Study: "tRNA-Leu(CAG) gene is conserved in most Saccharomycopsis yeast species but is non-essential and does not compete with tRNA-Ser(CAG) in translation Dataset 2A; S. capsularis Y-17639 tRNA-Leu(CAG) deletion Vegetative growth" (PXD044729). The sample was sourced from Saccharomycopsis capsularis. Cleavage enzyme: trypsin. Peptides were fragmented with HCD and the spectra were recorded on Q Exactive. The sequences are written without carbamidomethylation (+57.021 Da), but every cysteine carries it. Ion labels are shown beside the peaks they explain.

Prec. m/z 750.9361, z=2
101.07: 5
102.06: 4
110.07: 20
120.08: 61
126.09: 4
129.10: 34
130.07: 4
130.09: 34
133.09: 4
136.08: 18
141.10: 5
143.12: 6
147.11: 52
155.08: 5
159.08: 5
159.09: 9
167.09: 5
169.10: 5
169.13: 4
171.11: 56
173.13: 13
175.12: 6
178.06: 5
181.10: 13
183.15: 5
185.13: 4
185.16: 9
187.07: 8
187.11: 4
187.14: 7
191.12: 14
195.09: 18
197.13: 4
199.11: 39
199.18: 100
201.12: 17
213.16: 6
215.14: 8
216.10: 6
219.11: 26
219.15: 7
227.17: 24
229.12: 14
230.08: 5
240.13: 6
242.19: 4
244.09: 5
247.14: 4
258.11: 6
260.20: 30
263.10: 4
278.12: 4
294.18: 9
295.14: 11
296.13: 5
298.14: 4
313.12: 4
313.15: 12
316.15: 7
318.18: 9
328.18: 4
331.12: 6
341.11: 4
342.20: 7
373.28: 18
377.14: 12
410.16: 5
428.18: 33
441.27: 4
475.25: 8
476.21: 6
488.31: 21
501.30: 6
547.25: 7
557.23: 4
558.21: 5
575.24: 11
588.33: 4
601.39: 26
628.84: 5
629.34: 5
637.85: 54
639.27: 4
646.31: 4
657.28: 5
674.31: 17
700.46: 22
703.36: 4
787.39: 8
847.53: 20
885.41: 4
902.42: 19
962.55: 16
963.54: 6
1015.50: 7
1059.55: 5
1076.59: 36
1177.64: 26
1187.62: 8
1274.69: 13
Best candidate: unknown